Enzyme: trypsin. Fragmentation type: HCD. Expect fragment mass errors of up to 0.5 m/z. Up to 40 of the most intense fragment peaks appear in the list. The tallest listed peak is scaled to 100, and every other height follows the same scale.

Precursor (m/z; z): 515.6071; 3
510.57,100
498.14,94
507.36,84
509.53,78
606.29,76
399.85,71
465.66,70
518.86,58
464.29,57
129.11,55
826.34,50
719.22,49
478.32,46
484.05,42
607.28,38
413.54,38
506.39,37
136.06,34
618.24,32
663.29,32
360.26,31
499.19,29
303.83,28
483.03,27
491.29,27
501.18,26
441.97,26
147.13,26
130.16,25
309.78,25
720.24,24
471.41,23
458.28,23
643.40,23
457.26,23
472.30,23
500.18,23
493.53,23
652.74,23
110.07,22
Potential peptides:
  HK[Carbamidomethyl]SVPGYLSEKDK	about even
  H[Carbamidomethyl]KSVPGYLSEKDK	less likely
  [Carbamidomethyl]-HKSVPGYLSEKDK	less likely
Too few site-determining ions to place the modification firmly.
Fragment annotation (top candidate): 509.53: precursor-H2O(3+), 606.29: y5 or b5, 518.86: y9(2+), 129.11: y1-H2O, 826.34: b7, 719.22: y6, 413.54: b7(2+), 136.06: immonium Y, 663.29: b6, 360.26: y6(2+), 303.83: b5(2+) or y5(2+), 491.29: b4-H2O, 501.18: y4-H2O, 441.97: y7(2+), 147.13: y1, 720.24: y6+i, 110.07: immonium H